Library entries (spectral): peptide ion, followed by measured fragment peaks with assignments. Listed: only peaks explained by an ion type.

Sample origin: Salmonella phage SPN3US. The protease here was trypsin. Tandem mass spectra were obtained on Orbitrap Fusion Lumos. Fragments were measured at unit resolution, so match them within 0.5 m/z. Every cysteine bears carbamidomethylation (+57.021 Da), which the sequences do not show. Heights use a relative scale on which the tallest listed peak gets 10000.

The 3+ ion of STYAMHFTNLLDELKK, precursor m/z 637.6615
110.1[1470](imm H) 120.1[1737](imm F) 129.2[5317](y(1)-H2O) 136.1[6138](imm Y) 147.2[1807](y(1))
161.1[4155](a(2)) 171.1[974](b(2)-H2O) 189.1[3635](b(2)) 257.2[944](y(2)-H2O) 275.3[1875](y(2))
334.2[1754](b(3)-H2O) 388.3[1153](y(3)) 517.4[2264](y(4)) 614.4[923](y(5)-H2O) 632.4[4363](y(5))
679.5[3704](y(11)^2) 745.3[6113](y(12)^2) 780.5[3787](y(13)^2) 858.6[927](y(7)) 862.1[10000](y(14)^2)
912.6[906](y(15)^2) 972.6[1129](y(8)) 1053.4[1298](b(9)) 1073.6[1857](y(9)) 1220.7[1242](y(10))
Match confidence: 0.99